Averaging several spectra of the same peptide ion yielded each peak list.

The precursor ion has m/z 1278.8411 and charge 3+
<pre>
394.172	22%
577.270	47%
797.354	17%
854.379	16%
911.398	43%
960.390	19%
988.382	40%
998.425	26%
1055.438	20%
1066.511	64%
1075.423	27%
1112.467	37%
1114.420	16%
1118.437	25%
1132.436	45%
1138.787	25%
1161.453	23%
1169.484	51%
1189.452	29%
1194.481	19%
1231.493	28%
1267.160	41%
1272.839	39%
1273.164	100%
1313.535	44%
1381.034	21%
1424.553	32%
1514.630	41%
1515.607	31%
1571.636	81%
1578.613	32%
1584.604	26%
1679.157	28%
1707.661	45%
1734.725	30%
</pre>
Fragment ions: 577.270 (y7), 797.354 (y9), 854.379 (y10), 911.398 (y11), 998.425 (y12), 1055.438 (y13), 1112.467 (y14), 1169.484 (y15), 1313.535 (y17), 1514.630 (y20), 1571.636 (y21), 1734.725 (y22), 1194.481 (y30++), 988.382 (b13), 1075.423 (b14), 1132.436 (b15), 1189.452 (b16), 1584.604 (b21), 1114.420 (b15-H2O), 960.390 (a13), 1161.453 (a16), 1272.839 (precursor-H2O+++), 1273.164 (precursor-NH3+++)
Peptide candidates:
- SGGGYGGGSGGGHSGGSGGGHSGGSGGNYGGGSGSGGGSGGGYGGGSGSR	probable, 90%
Modifications: none | Elemental formula: C146H212N58O66 | Calculated mass: 3833.5016 Da | Cleavages seen: 18 of 49 | Protein: Keratin, type I cytoskeletal 9 (KRT9, P35527) | Residues: 530-579 | Protein's organism: Homo sapiens | Order not fixed by the main ion series: S1-H13, S17-G20, S22-N28, G31-S33, G34-S35, G42-Y43, G44-R50

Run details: Sample origin: Homo sapiens. Fragment ions were generated by HCD.